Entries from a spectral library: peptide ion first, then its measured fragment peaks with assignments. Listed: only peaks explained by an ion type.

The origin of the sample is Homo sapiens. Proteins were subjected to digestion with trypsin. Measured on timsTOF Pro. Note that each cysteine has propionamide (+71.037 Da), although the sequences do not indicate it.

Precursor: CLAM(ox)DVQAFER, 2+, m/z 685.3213
260.144 [57] (a2)
288.140 [49] (b2)
304.163 [9] (y2)
359.176 [66] (b3)
451.230 [19] (y3)
506.212 [21] (b4)
509.751 [15] (y9-CH4SO²⁺)
522.268 [48] (y4)
541.757 [13] (y9²⁺)
603.228 [12] (b5-H2O)
621.236 [12] (b5)
633.298 [8] (y5-NH3)
650.325 [84] (y5)
653.315 [13] (precursor-CH4SO²⁺)
653.822 [13] (precursor-CH4SO²⁺+i)
749.392 [56] (y6)
864.420 [90] (y7)
947.462 [31] (y8-CH4SO)
1011.456 [54] (y8)
1018.493 [61] (y9-CH4SO)
1082.490 [100] (y9)
1195.561 [9] (y10)
Confidence: 99%